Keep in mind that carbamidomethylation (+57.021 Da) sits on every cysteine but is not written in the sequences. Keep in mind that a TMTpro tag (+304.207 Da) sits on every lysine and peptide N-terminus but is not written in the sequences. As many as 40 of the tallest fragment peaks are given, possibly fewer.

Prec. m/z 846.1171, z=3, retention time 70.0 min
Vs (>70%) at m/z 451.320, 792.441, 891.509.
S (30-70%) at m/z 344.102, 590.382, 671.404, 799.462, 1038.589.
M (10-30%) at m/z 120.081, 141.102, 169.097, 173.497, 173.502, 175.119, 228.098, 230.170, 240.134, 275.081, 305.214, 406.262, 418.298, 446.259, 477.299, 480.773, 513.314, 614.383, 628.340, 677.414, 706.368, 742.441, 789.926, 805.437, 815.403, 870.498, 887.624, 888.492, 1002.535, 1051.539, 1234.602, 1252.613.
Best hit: TALSDVCGGSVFPAAGAGYK (prob. 99%)
Theoretical neutral mass: 2535.3289 Da
Error: +0.2 ppm
Share of listed intensity explained: 67%
Bonds covered: 15 of 19
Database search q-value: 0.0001
Residues the ladder does not order: G8-S10, V11-F12, P13-A14
Ions assigned: y1 at 451.320, y2 at 614.383, y3 at 671.404, y4 at 742.441, y5 at 799.462, y6 at 870.498, y8 at 1038.589, b1 at 406.262, b2 at 477.299, b3 at 590.382, b4 at 677.414, b5 at 792.441, b6 at 891.509, b7 at 1051.539, b10 at 1252.613, b10-H2O at 1234.602, int PA-CO at 141.102, int PA at 169.097, int PAA at 240.134, int CGG at 275.081, immonium F at 120.081, cleaved tag at 305.214

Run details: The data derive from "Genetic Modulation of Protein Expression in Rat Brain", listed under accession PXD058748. Source species: Rattus norvegicus. Conditions of this sample: material: whole brain. The proteins had been digested by trypsin. Instrument: Orbitrap Fusion; fragmentation: HCD.